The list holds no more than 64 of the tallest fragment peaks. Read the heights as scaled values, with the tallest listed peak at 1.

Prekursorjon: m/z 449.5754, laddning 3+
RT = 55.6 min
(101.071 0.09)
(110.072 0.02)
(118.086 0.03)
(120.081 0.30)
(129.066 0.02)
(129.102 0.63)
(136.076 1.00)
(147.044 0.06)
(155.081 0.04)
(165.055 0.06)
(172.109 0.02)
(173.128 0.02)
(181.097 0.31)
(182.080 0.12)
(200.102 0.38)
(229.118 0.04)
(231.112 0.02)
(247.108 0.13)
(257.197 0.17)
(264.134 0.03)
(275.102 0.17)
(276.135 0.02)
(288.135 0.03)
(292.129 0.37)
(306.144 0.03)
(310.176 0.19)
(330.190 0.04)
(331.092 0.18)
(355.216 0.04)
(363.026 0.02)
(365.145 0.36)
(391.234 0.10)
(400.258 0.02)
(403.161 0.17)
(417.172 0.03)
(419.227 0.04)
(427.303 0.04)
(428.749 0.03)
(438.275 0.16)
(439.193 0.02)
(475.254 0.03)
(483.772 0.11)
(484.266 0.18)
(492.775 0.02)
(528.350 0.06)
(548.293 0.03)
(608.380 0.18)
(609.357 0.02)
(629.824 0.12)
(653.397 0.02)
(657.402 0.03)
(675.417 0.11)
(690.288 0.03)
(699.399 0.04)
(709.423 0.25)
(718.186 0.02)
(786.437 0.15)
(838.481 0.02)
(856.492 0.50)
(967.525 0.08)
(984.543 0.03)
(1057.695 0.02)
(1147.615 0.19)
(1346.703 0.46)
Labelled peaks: 101.07 immonium Q | 120.08 immonium F | 136.08 immonium Y | 172.11 a2 | 182.08 y1 | 200.10 b2 | 257.20 KK internal | 264.13 QY-CO internal | 276.14 QF internal | 288.14 FTG-H2O internal | 292.13 QY internal | 306.14 FTG internal | 310.18 y2 | 355.22 y6^2 | 400.26 TGIK internal | 419.23 FTGI internal | 427.30 GIKK internal | 428.75 y7^2 | 438.28 y3 | 483.77 y8-H2O^2 | 484.27 y8-NH3^2 | 492.78 y8^2 | 608.38 y5 | 629.82 y10-NH3^2 | 709.42 y6 | 838.48 y7-H2O | 856.49 y7 | 967.53 y8-NH3 | 984.54 y8 | 1147.62 y9 | 1346.70 precursor
Best candidate: AQYQFTGIKKY
Chance of being right: 99%
Mods: none | Formula: C64H95N15O17 | Error: +1.0 ppm | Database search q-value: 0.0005 | Observed mass: 1345.704 Da

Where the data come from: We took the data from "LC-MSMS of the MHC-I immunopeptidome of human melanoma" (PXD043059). The sample was prepared from Homo sapiens. Sample conditions: extract: MHC class I immunoprecipitated peptides. The analysis was done without digesting the sample with a protease. The experiment used orbitrap as its mass spectrometer.